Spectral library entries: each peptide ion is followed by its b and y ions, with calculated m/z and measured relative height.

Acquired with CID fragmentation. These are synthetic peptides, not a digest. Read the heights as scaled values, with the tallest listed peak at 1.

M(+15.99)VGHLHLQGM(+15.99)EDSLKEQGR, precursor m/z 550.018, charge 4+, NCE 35
moz = 175.119 i = 0.02 id = y1
moz = 206.450 i = 0.01 id = y5^3
moz = 221.099 i = 0.01 id = b4^2
moz = 231.116 i = 0.01 id = b6^3
moz = 232.140 i = 0.02 id = y2
moz = 244.145 i = 0.02 id = y6^3
moz = 245.124 i = 0.01 id = y4^2
moz = 247.111 i = 0.11 id = b2
moz = 273.156 i = 0.01 id = y7^3
moz = 304.133 i = 0.04 id = b3
moz = 309.172 i = 0.15 id = y5^2
moz = 311.497 i = 0.01 id = b8^3
moz = 311.498 i = 0.01 id = y8^3
moz = 330.504 i = 0.01 id = b9^3
moz = 346.171 i = 0.12 id = b6^2
moz = 354.512 i = 0.01 id = y9^3
moz = 360.199 i = 0.12 id = y3
moz = 365.714 i = 0.04 id = y6^2
moz = 379.516 i = 0.03 id = b10^3
moz = 402.713 i = 0.09 id = b7^2
moz = 403.524 i = 0.07 id = y10^3
moz = 409.230 i = 1.00 id = y7^2
moz = 422.530 i = 0.03 id = b11^3
moz = 422.531 i = 0.03 id = y11^3
moz = 441.191 i = 0.10 id = b4
moz = 460.873 i = 0.05 id = b12^3
moz = 465.217 i = 0.08 id = y12^3
moz = 466.742 i = 0.43 id = b8^2
moz = 466.743 i = 0.43 id = y8^2
moz = 489.242 i = 0.42 id = y4
moz = 495.253 i = 0.06 id = b9^2
moz = 527.578 i = 0.87 id = b14^3
moz = 554.276 i = 0.02 id = b5
moz = 568.771 i = 0.06 id = b10^2
moz = 570.276 i = 0.01 id = b15^3
moz = 604.782 i = 0.04 id = y10^2
moz = 613.291 i = 0.05 id = b16^3
moz = 617.337 i = 0.19 id = y5
moz = 631.979 i = 0.41 id = y16^3
moz = 633.292 i = 0.85 id = b11^2
moz = 633.293 i = 0.85 id = y11^2
moz = 684.009 i = 0.13 id = y18^3
moz = 690.805 i = 0.36 id = b12^2
moz = 691.334 i = 0.57 id = b6
moz = 697.322 i = 0.31 id = y12^2
moz = 730.421 i = 0.05 id = y6
moz = 734.321 i = 0.12 id = b13^2
moz = 753.865 i = 0.29 id = y13^2
moz = 790.863 i = 0.08 id = b14^2
moz = 804.419 i = 0.05 id = b7
moz = 817.453 i = 0.04 id = y7
moz = 822.394 i = 0.19 id = y14^2
moz = 854.911 i = 0.02 id = b15^2
moz = 878.936 i = 0.08 id = y15^2
moz = 919.432 i = 0.01 id = b16^2
moz = 932.477 i = 0.04 id = b8
moz = 932.480 i = 0.04 id = y8
moz = 947.465 i = 0.01 id = y16^2
moz = 983.461 i = 0.01 id = b17^2
moz = 989.499 i = 0.01 id = b9
moz = 1061.522 i = 0.01 id = y9
moz = 1136.534 i = 0.01 id = b10
moz = 1208.558 i = 0.01 id = y10
moz = 1265.577 i = 0.01 id = b11
moz = 1265.579 i = 0.01 id = y11
moz = 1393.638 i = 0.01 id = y12

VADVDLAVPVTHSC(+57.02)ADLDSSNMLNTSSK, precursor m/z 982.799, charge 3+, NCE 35
moz = 286.140 i = 0.01 id = b3
moz = 321.177 i = 0.01 id = y3
moz = 385.208 i = 0.02 id = b4
moz = 422.225 i = 0.02 id = y4
moz = 491.237 i = 0.01 id = y9^2
moz = 500.235 i = 0.04 id = b5
moz = 536.267 i = 0.06 id = y5
moz = 592.267 i = 0.01 id = y11^2
moz = 609.330 i = 0.01 id = b12^2
moz = 613.319 i = 0.07 id = b6
moz = 649.352 i = 0.08 id = y6
moz = 684.356 i = 0.19 id = b7
moz = 706.322 i = 0.01 id = y13^2
moz = 732.861 i = 0.01 id = b14^2
moz = 768.380 i = 0.02 id = b15^2
moz = 780.392 i = 0.04 id = y7
moz = 783.425 i = 0.24 id = b8
moz = 821.856 i = 0.01 id = y15^2
moz = 825.893 i = 0.05 id = b16^2
moz = 865.372 i = 0.01 id = y16^2
moz = 880.477 i = 0.01 id = b9
moz = 882.435 i = 0.12 id = b17^2
moz = 894.435 i = 0.07 id = y8
moz = 939.949 i = 0.15 id = b18^2
moz = 1026.981 i = 0.03 id = b20^2
moz = 1068.499 i = 0.12 id = y10
moz = 1080.594 i = 0.02 id = b11
moz = 1082.486 i = 1.00 id = y20^2
moz = 1084.002 i = 0.55 id = b21^2
moz = 1149.522 i = 0.09 id = b22^2
moz = 1167.539 i = 0.35 id = y22^2
moz = 1183.526 i = 0.15 id = y11
moz = 1206.064 i = 0.11 id = b23^2
moz = 1217.652 i = 0.01 id = b12
moz = 1224.081 i = 0.14 id = y23^2
moz = 1263.086 i = 0.07 id = b24^2
moz = 1281.594 i = 0.24 id = y24^2
moz = 1296.610 i = 0.04 id = y12
moz = 1304.684 i = 0.02 id = b13
moz = 1313.610 i = 0.04 id = b25^2
moz = 1388.642 i = 0.07 id = y26^2
moz = 1411.637 i = 0.02 id = y13
moz = 1424.160 i = 0.01 id = y27^2
moz = 1464.715 i = 0.01 id = b14
moz = 1482.674 i = 0.01 id = y14
moz = 1535.752 i = 0.01 id = b15
moz = 1642.705 i = 0.01 id = y15
moz = 1650.779 i = 0.01 id = b16
moz = 1729.737 i = 0.01 id = y16
moz = 1763.863 i = 0.01 id = b17
moz = 1866.796 i = 0.01 id = y17
moz = 1878.890 i = 0.01 id = b18
moz = 1965.922 i = 0.01 id = b19

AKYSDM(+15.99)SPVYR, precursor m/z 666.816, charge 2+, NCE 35
moz = 200.139 i = 0.06 id = b2
moz = 283.134 i = 0.01 id = b5^2
moz = 338.182 i = 0.05 id = y2
moz = 356.652 i = 0.01 id = b6^2
moz = 363.203 i = 0.13 id = b3
moz = 437.251 i = 0.01 id = y3
moz = 442.203 i = 0.01 id = y7^2
moz = 448.695 i = 0.01 id = b8^2
moz = 450.235 i = 0.05 id = b4
moz = 485.719 i = 0.01 id = y8^2
moz = 498.229 i = 0.01 id = b9^2
moz = 534.303 i = 0.15 id = y4
moz = 565.262 i = 0.69 id = b5
moz = 567.250 i = 0.14 id = y9^2
moz = 621.336 i = 0.19 id = y5
moz = 631.298 i = 0.16 id = y10^2
moz = 712.297 i = 0.03 id = b6
moz = 768.371 i = 1.00 id = y6
moz = 799.329 i = 0.04 id = b7
moz = 883.398 i = 0.16 id = y7
moz = 896.382 i = 0.01 id = b8
moz = 970.430 i = 0.48 id = y8
moz = 995.450 i = 0.05 id = b9
moz = 1133.493 i = 0.77 id = y9
moz = 1158.514 i = 0.06 id = b10
moz = 1261.588 i = 0.01 id = y10

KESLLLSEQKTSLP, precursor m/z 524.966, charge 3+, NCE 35
moz = 173.092 i = 0.01 id = b3^2
moz = 229.155 i = 0.01 id = y2
moz = 258.145 i = 0.01 id = b2
moz = 273.168 i = 0.01 id = y5^2
moz = 286.176 i = 0.01 id = b5^2
moz = 316.187 i = 0.01 id = y3
moz = 337.198 i = 0.01 id = y6^2
moz = 342.718 i = 0.01 id = b6^2
moz = 345.177 i = 0.01 id = b3
moz = 386.234 i = 0.01 id = b7^2
moz = 401.719 i = 0.01 id = y7^2
moz = 417.234 i = 0.01 id = y4
moz = 445.235 i = 0.01 id = y8^2
moz = 450.755 i = 0.01 id = b8^2
moz = 458.261 i = 0.01 id = b4
moz = 501.777 i = 0.01 id = y9^2
moz = 514.785 i = 0.02 id = b9^2
moz = 545.329 i = 0.01 id = y5
moz = 558.319 i = 0.01 id = y10^2
moz = 571.345 i = 0.01 id = b5
moz = 578.832 i = 0.01 id = b10^2
moz = 629.356 i = 0.01 id = b11^2
moz = 658.377 i = 0.01 id = y12^2
moz = 672.872 i = 0.04 id = b12^2
moz = 673.388 i = 0.04 id = y6
moz = 684.429 i = 0.02 id = b6
moz = 722.898 i = 0.01 id = y13^2
moz = 729.414 i = 1.00 id = b13^2
moz = 771.461 i = 0.01 id = b7
moz = 802.430 i = 0.01 id = y7
moz = 889.463 i = 0.01 id = y8
moz = 900.504 i = 0.01 id = b8
moz = 1002.547 i = 0.01 id = y9
moz = 1028.562 i = 0.01 id = b9
moz = 1156.657 i = 0.01 id = b10
moz = 1257.705 i = 0.01 id = b11
moz = 1344.737 i = 0.01 id = b12

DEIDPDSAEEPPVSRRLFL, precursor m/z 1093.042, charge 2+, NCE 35
moz = 358.161 i = 0.01 id = b3
moz = 392.254 i = 0.01 id = y3
moz = 473.188 i = 0.01 id = b4
moz = 542.835 i = 0.10 id = y9^2
moz = 548.355 i = 0.01 id = y4
moz = 570.241 i = 0.01 id = b5
moz = 607.356 i = 0.02 id = y10^2
moz = 671.878 i = 0.01 id = y11^2
moz = 685.268 i = 0.01 id = b6
moz = 704.457 i = 0.01 id = y5
moz = 707.396 i = 0.01 id = y12^2
moz = 750.912 i = 0.27 id = y13^2
moz = 772.300 i = 0.01 id = b7
moz = 791.489 i = 0.01 id = y6
moz = 808.426 i = 0.01 id = y14^2
moz = 819.368 i = 0.01 id = b15^2
moz = 843.337 i = 0.01 id = b8
moz = 856.952 i = 1.00 id = y15^2
moz = 890.557 i = 0.01 id = y7
moz = 897.419 i = 0.01 id = b16^2
moz = 914.465 i = 0.01 id = y16^2
moz = 953.961 i = 0.01 id = b17^2
moz = 971.007 i = 0.03 id = y17^2
moz = 972.379 i = 0.01 id = b9
moz = 987.610 i = 0.01 id = y8
moz = 1027.495 i = 0.01 id = b18^2
moz = 1035.529 i = 0.15 id = y18^2
moz = 1084.663 i = 0.05 id = y9
moz = 1101.422 i = 0.01 id = b10
moz = 1198.475 i = 0.01 id = b11
moz = 1213.705 i = 0.01 id = y10
moz = 1342.748 i = 0.01 id = y11
moz = 1394.596 i = 0.01 id = b13
moz = 1413.785 i = 0.01 id = y12
moz = 1481.628 i = 0.01 id = b14
moz = 1500.817 i = 0.01 id = y13
moz = 1615.844 i = 0.01 id = y14
moz = 1637.729 i = 0.01 id = b15
moz = 1712.897 i = 0.01 id = y15
moz = 1793.830 i = 0.01 id = b16
moz = 1906.914 i = 0.01 id = b17

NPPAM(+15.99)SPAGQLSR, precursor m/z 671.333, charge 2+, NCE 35
moz = 212.103 i = 0.01 id = b2
moz = 262.151 i = 0.02 id = y2
moz = 309.156 i = 0.01 id = b3
moz = 316.180 i = 0.02 id = y6^2
moz = 364.706 i = 0.01 id = y7^2
moz = 375.235 i = 0.03 id = y3
moz = 380.193 i = 0.01 id = b4
moz = 408.222 i = 0.01 id = y8^2
moz = 503.294 i = 0.01 id = y4
moz = 517.258 i = 0.01 id = y10^2
moz = 527.228 i = 0.02 id = b5
moz = 560.315 i = 0.03 id = y5
moz = 565.785 i = 0.59 id = y11^2
moz = 614.311 i = 1.00 id = y12^2
moz = 631.352 i = 0.03 id = y6
moz = 711.313 i = 0.01 id = b7
moz = 728.405 i = 0.19 id = y7
moz = 782.350 i = 0.01 id = b8
moz = 815.437 i = 0.12 id = y8
moz = 839.372 i = 0.01 id = b9
moz = 962.472 i = 0.05 id = y9
moz = 967.430 i = 0.01 id = b10
moz = 1033.510 i = 0.05 id = y10
moz = 1080.514 i = 0.01 id = b11
moz = 1130.562 i = 0.19 id = y11
moz = 1167.546 i = 0.01 id = b12
moz = 1227.615 i = 0.01 id = y12

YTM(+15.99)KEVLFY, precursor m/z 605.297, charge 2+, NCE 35
moz = 182.081 i = 0.12 id = y1
moz = 265.118 i = 0.05 id = b2
moz = 329.150 i = 0.69 id = y2
moz = 335.149 i = 0.01 id = b5^2
moz = 399.723 i = 0.01 id = y6^2
moz = 412.154 i = 0.03 id = b3
moz = 441.225 i = 0.06 id = b7^2
moz = 442.234 i = 0.12 id = y3
moz = 473.241 i = 0.03 id = y7^2
moz = 514.760 i = 0.80 id = b8^2
moz = 523.765 i = 0.07 id = y8^2
moz = 540.249 i = 0.03 id = b4
moz = 541.302 i = 0.04 id = y4
moz = 669.291 i = 0.06 id = b5
moz = 670.345 i = 0.02 id = y5
moz = 768.360 i = 0.29 id = b6
moz = 798.440 i = 0.07 id = y6
moz = 881.444 i = 1.00 id = b7
moz = 945.475 i = 0.18 id = y7
moz = 1028.512 i = 0.40 id = b8
moz = 1046.523 i = 0.02 id = y8

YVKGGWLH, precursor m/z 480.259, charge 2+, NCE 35
moz = 156.077 i = 0.27 id = y1
moz = 224.631 i = 0.01 id = b4^2
moz = 253.142 i = 0.01 id = b5^2
moz = 263.139 i = 0.20 id = b2
moz = 269.161 i = 0.05 id = y2
moz = 285.145 i = 0.03 id = y5^2
moz = 346.182 i = 0.01 id = b6^2
moz = 349.193 i = 0.93 id = y6^2
moz = 391.234 i = 0.03 id = b3
moz = 398.727 i = 0.15 id = y7^2
moz = 402.724 i = 0.01 id = b7^2
moz = 448.255 i = 0.04 id = b4
moz = 455.240 i = 0.02 id = y3
moz = 505.277 i = 0.02 id = b5
moz = 512.262 i = 0.05 id = y4
moz = 569.283 i = 0.74 id = y5
moz = 691.356 i = 0.06 id = b6
moz = 697.378 i = 1.00 id = y6
moz = 796.446 i = 0.05 id = y7
moz = 804.440 i = 0.50 id = b7

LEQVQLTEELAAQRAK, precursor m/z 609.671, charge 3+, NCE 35
moz = 218.150 i = 0.01 id = y2
moz = 243.134 i = 0.06 id = b2
moz = 287.177 i = 0.01 id = y5^2
moz = 322.696 i = 0.01 id = y6^2
moz = 371.193 i = 0.03 id = b3
moz = 374.251 i = 0.01 id = y3
moz = 379.238 i = 0.01 id = y7^2
moz = 443.759 i = 0.01 id = y8^2
moz = 470.261 i = 0.02 id = b4
moz = 502.310 i = 0.01 id = y4
moz = 508.280 i = 0.01 id = y9^2
moz = 558.804 i = 0.04 id = y10^2
moz = 573.347 i = 0.01 id = y5
moz = 598.320 i = 0.02 id = b5
moz = 615.346 i = 0.02 id = y11^2
moz = 644.384 i = 0.01 id = y6
moz = 679.375 i = 0.19 id = y12^2
moz = 711.404 i = 0.01 id = b6
moz = 728.910 i = 0.29 id = y13^2
moz = 757.468 i = 0.01 id = y7
moz = 792.939 i = 1.00 id = y14^2
moz = 805.431 i = 0.01 id = b14^2
moz = 812.451 i = 0.01 id = b7
moz = 857.460 i = 0.12 id = y15^2
moz = 886.510 i = 0.01 id = y8
moz = 941.494 i = 0.01 id = b8
moz = 1015.553 i = 0.01 id = y9
moz = 1070.536 i = 0.01 id = b9
moz = 1116.601 i = 0.01 id = y10
moz = 1183.620 i = 0.01 id = b10
moz = 1229.685 i = 0.01 id = y11
moz = 1254.658 i = 0.01 id = b11
moz = 1325.695 i = 0.01 id = b12
moz = 1357.743 i = 0.01 id = y12
moz = 1456.812 i = 0.01 id = y13

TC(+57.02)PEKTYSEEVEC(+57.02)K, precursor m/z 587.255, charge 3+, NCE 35
moz = 262.086 i = 0.11 id = b2
moz = 268.131 i = 0.01 id = y4^2
moz = 307.143 i = 0.01 id = y2
moz = 332.652 i = 0.01 id = y5^2
moz = 359.138 i = 0.01 id = b3
moz = 359.165 i = 0.01 id = b6^2
moz = 397.173 i = 0.01 id = y6^2
moz = 436.186 i = 0.01 id = y3
moz = 440.689 i = 0.01 id = y7^2
moz = 440.697 i = 0.01 id = b7^2
moz = 484.213 i = 0.01 id = b8^2
moz = 488.181 i = 0.01 id = b4
moz = 522.221 i = 0.01 id = y8^2
moz = 535.254 i = 0.01 id = y4
moz = 548.734 i = 0.01 id = b9^2
moz = 572.745 i = 0.01 id = y9^2
moz = 613.256 i = 0.01 id = b10^2
moz = 616.276 i = 0.01 id = b5
moz = 636.792 i = 0.01 id = y10^2
moz = 662.790 i = 0.01 id = b11^2
moz = 664.297 i = 0.02 id = y5
moz = 701.314 i = 0.01 id = y11^2
moz = 717.324 i = 0.01 id = b6
moz = 727.311 i = 0.01 id = b12^2
moz = 749.840 i = 1.00 id = y12^2
moz = 793.340 i = 0.01 id = y6
moz = 807.327 i = 0.01 id = b13^2
moz = 829.855 i = 0.01 id = y13^2
moz = 880.372 i = 0.01 id = y7
moz = 880.387 i = 0.01 id = b7
moz = 967.419 i = 0.01 id = b8
moz = 1043.435 i = 0.01 id = y8
moz = 1096.462 i = 0.01 id = b9
moz = 1144.483 i = 0.01 id = y9
moz = 1225.504 i = 0.01 id = b10
moz = 1272.578 i = 0.01 id = y10
moz = 1324.573 i = 0.01 id = b11
moz = 1401.620 i = 0.01 id = y11

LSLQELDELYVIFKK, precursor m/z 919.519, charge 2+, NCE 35
moz = 275.208 i = 0.02 id = y2
moz = 314.207 i = 0.01 id = b3
moz = 422.276 i = 0.22 id = y3
moz = 442.266 i = 0.04 id = b4
moz = 520.313 i = 0.02 id = y8^2
moz = 535.360 i = 0.32 id = y4
moz = 571.309 i = 0.09 id = b5
moz = 577.826 i = 0.01 id = y9^2
moz = 634.368 i = 0.22 id = y10^2
moz = 634.429 i = 0.22 id = y5
moz = 684.393 i = 0.08 id = b6
moz = 698.890 i = 0.06 id = y11^2
moz = 762.919 i = 0.19 id = y12^2
moz = 797.492 i = 0.40 id = y6
moz = 799.420 i = 0.17 id = b7
moz = 819.461 i = 0.66 id = y13^2
moz = 846.466 i = 0.03 id = b14^2
moz = 862.977 i = 0.40 id = y14^2
moz = 910.576 i = 1.00 id = y7
moz = 928.462 i = 0.05 id = b8
moz = 1039.619 i = 0.55 id = y8
moz = 1041.546 i = 0.13 id = b9
moz = 1154.646 i = 0.70 id = y9
moz = 1204.610 i = 0.10 id = b10
moz = 1267.730 i = 0.57 id = y10
moz = 1303.678 i = 0.16 id = b11
moz = 1396.772 i = 0.46 id = y11
moz = 1416.762 i = 0.09 id = b12
moz = 1524.831 i = 0.09 id = y12
moz = 1563.830 i = 0.04 id = b13
moz = 1637.915 i = 0.02 id = y13
moz = 1691.925 i = 0.01 id = b14
moz = 1724.947 i = 0.01 id = y14

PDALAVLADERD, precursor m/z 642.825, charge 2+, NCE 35
moz = 213.087 i = 0.08 id = b2
moz = 284.124 i = 0.23 id = b3
moz = 290.146 i = 0.05 id = y2
moz = 397.208 i = 0.18 id = b4
moz = 409.206 i = 0.01 id = y7^2
moz = 419.188 i = 0.37 id = y3
moz = 444.725 i = 0.01 id = y8^2
moz = 468.245 i = 0.39 id = b5
moz = 501.267 i = 0.02 id = y9^2
moz = 534.215 i = 0.34 id = y4
moz = 536.785 i = 0.01 id = y10^2
moz = 567.314 i = 0.67 id = b6
moz = 576.306 i = 0.51 id = b11^2
moz = 594.299 i = 0.02 id = y11^2
moz = 605.253 i = 0.69 id = y5
moz = 680.398 i = 0.37 id = b7
moz = 718.337 i = 1.00 id = y6
moz = 751.435 i = 0.24 id = b8
moz = 817.405 i = 0.68 id = y7
moz = 866.462 i = 0.22 id = b9
moz = 888.442 i = 0.69 id = y8
moz = 995.504 i = 0.03 id = b10
moz = 1001.526 i = 0.18 id = y9
moz = 1072.563 i = 0.10 id = y10
moz = 1151.605 i = 0.01 id = b11
moz = 1187.590 i = 0.03 id = y11